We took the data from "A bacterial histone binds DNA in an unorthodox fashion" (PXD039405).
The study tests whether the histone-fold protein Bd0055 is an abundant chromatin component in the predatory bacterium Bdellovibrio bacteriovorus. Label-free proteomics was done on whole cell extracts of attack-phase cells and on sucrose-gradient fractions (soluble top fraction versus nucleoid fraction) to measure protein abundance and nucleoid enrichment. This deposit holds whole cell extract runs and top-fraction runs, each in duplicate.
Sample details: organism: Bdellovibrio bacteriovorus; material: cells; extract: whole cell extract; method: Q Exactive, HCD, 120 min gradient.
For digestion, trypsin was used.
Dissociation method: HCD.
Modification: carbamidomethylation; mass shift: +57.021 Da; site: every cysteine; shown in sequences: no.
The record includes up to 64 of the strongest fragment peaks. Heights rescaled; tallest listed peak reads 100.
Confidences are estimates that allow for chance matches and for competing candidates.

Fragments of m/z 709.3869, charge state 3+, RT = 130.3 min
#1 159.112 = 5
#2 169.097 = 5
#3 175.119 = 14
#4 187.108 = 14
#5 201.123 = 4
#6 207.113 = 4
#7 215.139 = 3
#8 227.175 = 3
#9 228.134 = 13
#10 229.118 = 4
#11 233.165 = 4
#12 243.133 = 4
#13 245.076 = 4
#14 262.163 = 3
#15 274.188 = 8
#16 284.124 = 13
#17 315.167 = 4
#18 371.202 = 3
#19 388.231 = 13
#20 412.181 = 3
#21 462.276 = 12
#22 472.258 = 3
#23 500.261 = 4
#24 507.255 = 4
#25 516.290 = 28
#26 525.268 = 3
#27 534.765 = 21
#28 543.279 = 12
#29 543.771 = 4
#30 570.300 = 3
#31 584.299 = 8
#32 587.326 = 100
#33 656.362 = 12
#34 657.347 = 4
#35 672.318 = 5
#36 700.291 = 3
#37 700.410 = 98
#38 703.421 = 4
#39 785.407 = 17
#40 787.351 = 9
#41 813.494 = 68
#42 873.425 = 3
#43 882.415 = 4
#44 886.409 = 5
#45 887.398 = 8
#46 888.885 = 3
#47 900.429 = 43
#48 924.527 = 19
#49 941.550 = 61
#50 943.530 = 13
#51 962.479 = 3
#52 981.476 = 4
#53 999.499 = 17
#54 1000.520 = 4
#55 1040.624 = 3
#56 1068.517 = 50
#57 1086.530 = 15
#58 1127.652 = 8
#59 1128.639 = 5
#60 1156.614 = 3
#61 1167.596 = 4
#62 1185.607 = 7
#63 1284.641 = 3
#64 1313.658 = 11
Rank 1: LPSGSTLEDVSVQLLAQNVR
Chance of being right: 98%
Mods: none
Calculated monoisotopic mass: 2125.1379 Da
Explained intensity: 80%
Protein match: Uncharacterized protein (Bd2455, Q6MKE3)
Protein positions: 192-211
Precursor neutral mass: 2125.139 Da
Marked peaks: 175.12 y1 +R; 274.19 y2 +V; 388.23 y3 +N; 516.29 y4 +Q; 587.33 y5 +A; 700.41 y6 +L; 813.49 y7 +L; 941.55 y8 +Q; 1040.62 y9 +V; 1127.65 y10 +S; 543.28 b6; 656.36 b7 +L; 785.41 b8 +E; 900.43 b9 +D; 999.50 b10 +V; 1086.53 b11 +S; 1185.61 b12 +V; 1313.66 b13 +Q; 371.20 y3-NH3; 570.30 y5-NH3; 924.53 y8-NH3; 525.27 b6-H2O; 882.42 b9-H2O; 1068.52 b11-H2O; 1167.60 b12-H2O; 159.11 int(VS-CO); 169.10 int(VS-H2O); 187.11 int(VS); 215.14 int(TL); 227.18 int(LL); 228.13 int(VQ); 243.13 int(LE); 245.08 int(ED); 315.17 int(SVQ)